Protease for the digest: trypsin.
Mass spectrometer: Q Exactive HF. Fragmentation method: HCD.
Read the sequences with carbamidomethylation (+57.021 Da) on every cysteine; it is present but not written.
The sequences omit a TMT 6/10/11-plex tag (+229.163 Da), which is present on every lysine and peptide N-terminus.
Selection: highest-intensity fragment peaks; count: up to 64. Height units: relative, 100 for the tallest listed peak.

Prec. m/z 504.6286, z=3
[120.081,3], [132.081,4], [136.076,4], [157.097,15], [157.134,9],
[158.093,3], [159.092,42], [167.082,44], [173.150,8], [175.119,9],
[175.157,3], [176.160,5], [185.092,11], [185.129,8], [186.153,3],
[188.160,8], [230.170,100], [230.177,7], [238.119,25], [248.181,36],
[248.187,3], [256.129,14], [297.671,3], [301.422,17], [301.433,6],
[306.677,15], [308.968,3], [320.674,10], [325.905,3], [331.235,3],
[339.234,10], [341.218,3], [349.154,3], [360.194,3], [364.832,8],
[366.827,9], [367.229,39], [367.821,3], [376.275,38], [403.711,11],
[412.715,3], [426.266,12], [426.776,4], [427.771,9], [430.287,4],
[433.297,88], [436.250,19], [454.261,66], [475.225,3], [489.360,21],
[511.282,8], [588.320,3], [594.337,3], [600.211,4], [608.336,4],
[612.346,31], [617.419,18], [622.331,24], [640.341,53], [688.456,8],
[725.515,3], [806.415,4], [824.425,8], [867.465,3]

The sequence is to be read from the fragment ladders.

The precursor, m/z 504.6286 with charge state 3+, has neutral mass 1510.864 Da.

Take water plus a proton (19.018) as the start and read the y series from the C-terminus:
y1 376.275: +357.257 = K(+229.16)
y2 433.297: +57.022 = G
y4 617.419: +184.122 = possibly A + L/I
y5 688.456: +71.037 = A
From the last y ion to the whole peptide (MH+): 823.42 = residues not identified by this step

b-ion series, N-terminus onward, starting at 1.007 (a proton):
b1 367.229: +366.222 = H with the terminal +229.16
b2 454.261: +87.032 = S
b3 640.341: +186.080 = W
b5 824.425: +184.084 = possibly P + S

What the steps support is HSW[184.084 Da]A[184.122 Da]GK; they leave the rest open.

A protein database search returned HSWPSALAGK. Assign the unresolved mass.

Gap 184.084 -> PS (184.085)
Gap 184.122 -> LA (184.121)
Calculated mass 1510.866 Da; observed 1510.864 Da.

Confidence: 99%
Assignments: 157.097 = int PS-CO | 157.134 = int AL-CO | 159.092 = Imm-W | 167.082 = int PS-H2O | 185.092 = int PS | 185.129 = int AL | 230.170 = tag ion | 238.119 = int PSA-H2O | 256.129 = int PSA | 320.674 = b3²⁺ | 339.234 = a1 | 360.194 = b4-H2O²⁺ | 367.229 = b1 | 376.275 = y1 | 403.711 = b5-H2O²⁺ | 412.715 = b5²⁺ | 426.266 = a2 | 427.771 = y7-H2O²⁺ | 433.297 = y2 | 436.250 = b2-H2O | 454.261 = b2 | 612.346 = a3 | 617.419 = y4 | 622.331 = b3-H2O | 640.341 = b3 | 688.456 = y5 | 806.415 = b5-H2O | 824.425 = b5